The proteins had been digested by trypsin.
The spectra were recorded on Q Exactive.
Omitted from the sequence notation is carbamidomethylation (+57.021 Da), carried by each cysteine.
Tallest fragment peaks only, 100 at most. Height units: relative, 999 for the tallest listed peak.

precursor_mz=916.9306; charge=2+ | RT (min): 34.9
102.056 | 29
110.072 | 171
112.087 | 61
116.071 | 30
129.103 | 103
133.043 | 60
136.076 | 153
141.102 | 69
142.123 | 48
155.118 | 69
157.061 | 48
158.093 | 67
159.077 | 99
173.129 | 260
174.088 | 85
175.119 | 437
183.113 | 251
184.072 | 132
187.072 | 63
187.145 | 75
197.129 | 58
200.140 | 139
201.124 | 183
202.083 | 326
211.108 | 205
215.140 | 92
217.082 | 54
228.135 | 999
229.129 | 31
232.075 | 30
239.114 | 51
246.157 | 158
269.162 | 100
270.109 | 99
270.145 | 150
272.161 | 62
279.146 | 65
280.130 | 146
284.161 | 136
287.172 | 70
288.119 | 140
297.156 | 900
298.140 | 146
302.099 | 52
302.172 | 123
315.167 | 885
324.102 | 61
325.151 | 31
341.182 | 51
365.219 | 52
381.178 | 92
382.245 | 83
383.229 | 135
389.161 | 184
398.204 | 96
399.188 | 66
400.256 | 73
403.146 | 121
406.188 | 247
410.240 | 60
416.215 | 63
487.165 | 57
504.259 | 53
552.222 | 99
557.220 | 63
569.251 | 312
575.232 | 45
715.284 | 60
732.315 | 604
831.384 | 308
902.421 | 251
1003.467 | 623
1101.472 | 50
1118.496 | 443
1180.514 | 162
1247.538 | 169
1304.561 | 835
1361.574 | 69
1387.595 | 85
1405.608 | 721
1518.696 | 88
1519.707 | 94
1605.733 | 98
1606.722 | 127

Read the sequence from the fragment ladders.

The uncharged mass of the precursor at m/z 916.9306 (2+) is 1831.847 Da.

The y ladder begins at 19.018 (water plus a proton) and is read from the C-terminus:
y1 175.119: +156.101 = R
y2 246.157: +71.038 = A
y3 406.188: +160.031 = C(+57.02)
y4 569.251: +163.063 = Y
y5 732.315: +163.064 = Y
y6 831.384: +99.069 = V
y7 902.421: +71.037 = A
y8 1003.467: +101.046 = T
y9 1118.496: +115.029 = D
y10 1247.538: +129.042 = E
y11 1304.561: +57.023 = G
y12 1405.608: +101.047 = T
y13 1518.696: +113.088 = L/I
y14 1605.733: +87.037 = S
The last y ion falls 227.12 short of MH+, which corresponds to a gap that could be A + R, or L/I + N, or Q + V

The b ladder begins at 1.007 (a proton) and is read from the N-terminus:
b2 228.135: +227.128 = a gap that could be A + R, or L/I + N, or Q + V
b3 315.167: +87.032 = S

From these steps alone: {227.128}SLTGEDTAVYYCAR. Leu and Ile weigh the same, so both are written L.

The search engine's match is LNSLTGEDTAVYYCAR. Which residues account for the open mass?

227.128 Da is LN, whose residues add up to 227.127.
Whole peptide: calculated 1831.841 Da, measured 1831.847.

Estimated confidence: firm, 99%
Peaks accounted for: [(175.119, "y1"), (246.157, "y2"), (406.188, "y3"), (569.251, "y4"), (732.315, "y5"), (831.384, "y6"), (902.421, "y7"), (1003.467, "y8"), (1118.496, "y9"), (1247.538, "y10"), (1304.561, "y11"), (1405.608, "y12"), (1518.696, "y13"), (1605.733, "y14"), (228.135, "b2"), (315.167, "b3"), (158.093, "y1-NH3"), (229.129, "y2-NH3"), (389.161, "y3-NH3"), (552.222, "y4-NH3"), (715.284, "y5-NH3"), (1101.472, "y9-NH3"), (1387.595, "y12-H2O"), (211.108, "b2-NH3"), (297.156, "b3-H2O"), (298.140, "b3-NH3"), (410.240, "b4-H2O"), (200.140, "a2"), (287.172, "a3"), (159.077, "TG internal"), (173.129, "SL-CO internal"), (174.088, "NS-CO internal"), (183.113, "SL-H2O internal"), (184.072, "NS-H2O internal"), (187.072, "GE internal"), (187.145, "LT-CO internal"), (197.129, "LT-H2O internal"), (201.124, "SL internal"), (202.083, "NS internal"), (215.140, "LT internal"), (217.082, "DT internal"), (232.075, "CA internal"), (270.109, "TGE-H2O internal"), (272.161, "LTG internal"), (284.161, "SLT-H2O internal"), (288.119, "TGE internal"), (302.099, "GED internal"), (302.172, "SLT internal"), (324.102, "YC internal"), (403.146, "TGED internal"), (416.215, "NSLT internal"), (487.165, "YYC internal"), (102.056, "imm. E"), (112.087, "imm. R-NH3"), (133.043, "imm. C(cam)"), (136.076, "imm. Y"), (1519.707, "y13 isotope")]